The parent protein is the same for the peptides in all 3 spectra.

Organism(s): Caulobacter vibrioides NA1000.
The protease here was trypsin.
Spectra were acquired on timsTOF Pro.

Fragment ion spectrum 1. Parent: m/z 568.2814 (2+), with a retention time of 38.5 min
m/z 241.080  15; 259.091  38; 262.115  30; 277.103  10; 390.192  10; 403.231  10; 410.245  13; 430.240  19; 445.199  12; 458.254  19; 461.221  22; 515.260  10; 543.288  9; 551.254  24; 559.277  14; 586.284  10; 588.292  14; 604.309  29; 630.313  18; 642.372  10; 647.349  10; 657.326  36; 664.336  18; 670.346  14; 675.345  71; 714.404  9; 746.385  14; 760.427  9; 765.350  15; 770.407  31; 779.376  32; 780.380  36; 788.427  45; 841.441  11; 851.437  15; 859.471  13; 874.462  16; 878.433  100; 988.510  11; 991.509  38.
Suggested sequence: FNVTAAALAEE, 99%
Peak identities: 675.35: b7; 788.43: b8; 259.09: y2-18; 657.33: b7-18; 770.41: b8-18; 262.12: b2; 604.31: b6; 461.22: y4; 874.46: y9; 559.28: p-18^2; 859.47: b9; 988.51: b10; 515.26: b5-18; 277.10: y2; 647.35: a7

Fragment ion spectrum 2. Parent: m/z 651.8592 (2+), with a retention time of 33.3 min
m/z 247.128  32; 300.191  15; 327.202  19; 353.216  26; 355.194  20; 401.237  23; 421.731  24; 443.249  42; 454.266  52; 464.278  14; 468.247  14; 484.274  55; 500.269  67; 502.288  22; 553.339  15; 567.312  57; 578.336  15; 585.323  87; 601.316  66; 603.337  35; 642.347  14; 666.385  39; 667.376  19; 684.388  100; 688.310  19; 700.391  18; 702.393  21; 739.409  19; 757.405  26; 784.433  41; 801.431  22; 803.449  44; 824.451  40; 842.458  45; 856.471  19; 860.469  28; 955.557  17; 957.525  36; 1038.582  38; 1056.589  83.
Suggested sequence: TVVTTTVTGPVVE, 99%
Peak identities: 684.39: b7-18; 585.32: b6-18; 1056.59: b11; 500.27: y5; 601.32: y6; 484.27: b5-18; 842.46: b9-18; 803.45: b8; 443.25: y4; 1038.58: b11-18; 957.53: b10; 603.34: b6; 247.13: y2; 860.47: b9; 353.22: internal GPVV; 401.24: b4; 502.29: b5; 801.43: y8; 702.39: b7; 355.19: internal VTGP; 700.39: y7; 300.19: b3

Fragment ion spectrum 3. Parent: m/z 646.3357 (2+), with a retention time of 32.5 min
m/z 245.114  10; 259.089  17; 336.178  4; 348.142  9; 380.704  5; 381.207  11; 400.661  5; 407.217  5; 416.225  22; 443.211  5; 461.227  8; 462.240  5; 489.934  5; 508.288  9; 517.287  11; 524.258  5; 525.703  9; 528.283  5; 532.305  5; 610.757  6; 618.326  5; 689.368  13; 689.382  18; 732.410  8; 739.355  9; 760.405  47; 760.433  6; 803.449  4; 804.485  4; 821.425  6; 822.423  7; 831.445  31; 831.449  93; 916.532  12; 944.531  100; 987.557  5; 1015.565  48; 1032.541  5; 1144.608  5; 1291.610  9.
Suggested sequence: RFNVTAAALAEE, 99%
Peak identities: 944.53: b9; 1015.57: b10; 760.41: b7; 831.45: b8; 416.23: b8^2; 259.09: y2-18; 689.37: b6; 916.53: a9; 517.29: b4; 348.14: y3; 508.29: b10^2; 732.41: a7; 461.23: y4; 618.33: b5; 380.70: b7^2; 1144.61: b11; 407.22: b8-18^2; 443.21: y4-18; 803.45: a8; 336.18: b6-18^2

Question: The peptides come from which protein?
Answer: Cell division protein DipM (dipM, A0A0H3C9Q9).

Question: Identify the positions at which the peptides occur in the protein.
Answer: TVVTTTVTGPVVE (103-115), RFNVTAAALAEE (187-198), FNVTAAALAEE (188-198).

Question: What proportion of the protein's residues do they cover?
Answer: Covered residues: 25/609 (4%).